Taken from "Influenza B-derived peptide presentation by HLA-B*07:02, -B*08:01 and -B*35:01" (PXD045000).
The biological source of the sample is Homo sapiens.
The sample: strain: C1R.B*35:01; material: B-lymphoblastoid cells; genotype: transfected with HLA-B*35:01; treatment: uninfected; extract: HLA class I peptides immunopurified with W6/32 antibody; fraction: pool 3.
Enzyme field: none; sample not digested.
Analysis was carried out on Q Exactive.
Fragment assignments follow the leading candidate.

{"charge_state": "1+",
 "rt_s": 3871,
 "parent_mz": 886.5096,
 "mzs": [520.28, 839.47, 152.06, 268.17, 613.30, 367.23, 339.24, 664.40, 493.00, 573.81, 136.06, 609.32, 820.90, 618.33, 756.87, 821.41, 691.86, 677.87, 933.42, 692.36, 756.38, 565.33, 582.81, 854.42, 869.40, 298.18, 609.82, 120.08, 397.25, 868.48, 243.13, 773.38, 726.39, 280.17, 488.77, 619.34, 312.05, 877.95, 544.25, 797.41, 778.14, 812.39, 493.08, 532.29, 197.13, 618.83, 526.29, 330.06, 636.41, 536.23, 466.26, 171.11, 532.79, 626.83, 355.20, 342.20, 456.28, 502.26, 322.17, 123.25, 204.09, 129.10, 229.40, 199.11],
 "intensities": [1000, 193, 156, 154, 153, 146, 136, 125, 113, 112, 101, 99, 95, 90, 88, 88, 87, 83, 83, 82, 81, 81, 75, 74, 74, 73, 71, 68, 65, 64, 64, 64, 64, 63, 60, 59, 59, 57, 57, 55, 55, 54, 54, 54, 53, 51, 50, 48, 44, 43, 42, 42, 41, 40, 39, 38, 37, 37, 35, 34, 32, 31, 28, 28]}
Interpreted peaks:
120.08	imm F
197.13	b2
268.17	b3
280.17	internal VPT-H2O
298.18	internal VPT
322.17	y3
339.24	a4
355.20	internal PTVG
367.23	b4
397.25	internal VPTV
466.26	internal PAVPT
520.28	y5
565.33	b6
619.34	y6
636.41	a7
664.40	b7
868.48	precursor-H2O
Best match: VPAVPTVGF - 0.99
Modified residues: none
Calculated monoisotopic mass: 885.4960 Da
Protein: ADP-ribosylation factor-like protein 17 (ARL17A, Q8IVW1)
Residues: 43-51
Taxon: Homo sapiens
Order not shown by the fragments: V1-P2, P5-T6, G8-F9